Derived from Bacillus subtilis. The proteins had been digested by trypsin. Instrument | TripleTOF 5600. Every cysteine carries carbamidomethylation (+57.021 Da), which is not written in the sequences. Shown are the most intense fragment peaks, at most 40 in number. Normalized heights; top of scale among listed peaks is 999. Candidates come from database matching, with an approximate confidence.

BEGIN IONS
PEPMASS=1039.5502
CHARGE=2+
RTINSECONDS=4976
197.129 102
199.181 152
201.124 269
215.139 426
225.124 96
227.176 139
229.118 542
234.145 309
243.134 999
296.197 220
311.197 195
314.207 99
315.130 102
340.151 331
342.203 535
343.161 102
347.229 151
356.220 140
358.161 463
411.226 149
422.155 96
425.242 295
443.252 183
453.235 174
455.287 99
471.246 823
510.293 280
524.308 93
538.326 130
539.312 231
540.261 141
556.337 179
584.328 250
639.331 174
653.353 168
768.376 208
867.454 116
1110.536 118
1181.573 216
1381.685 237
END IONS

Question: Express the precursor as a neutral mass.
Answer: From (m/z − 1.00728) × 2 we get 2077.086 Da.

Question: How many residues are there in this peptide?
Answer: Number of residues: 18.

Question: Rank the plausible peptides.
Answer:
#1 IEIDLISIANEVEEYISK (confidence 0.99)

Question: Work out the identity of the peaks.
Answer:
  243.134 b2
  471.246 b4
  229.118 internal ID
  342.203 internal IDL
  358.161 internal EID
  215.139 a2
  340.151 internal EID-H2O
  234.145 y2
  510.293 y4
  201.124 internal IS
  584.328 b5
  1381.685 y12
  296.197 internal LIS-H2O
  1181.573 y10
  768.376 y6
  443.252 a4
  556.337 a5
  453.235 b4-H2O
  639.331 y5
  199.181 internal LI-CO
  347.229 y3
  356.220 b3
  227.176 internal LI
  1110.536 y9
  867.454 y7
  343.161 internal NEV
  315.130 internal ANE
  455.287 internal IDLI
  314.207 internal LIS
  225.124 b2-H2O
  422.155 internal EEY

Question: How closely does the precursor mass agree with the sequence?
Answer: theoretical_mz=1039.5488; error=+1.3 ppm.

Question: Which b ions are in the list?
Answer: b2, b3, b4 and b5.

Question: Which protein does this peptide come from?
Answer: 4-hydroxy-3-methylbut-2-en-1-yl diphosphate synthase (flavodoxin) (ispG, P54482), residues 276 to 293.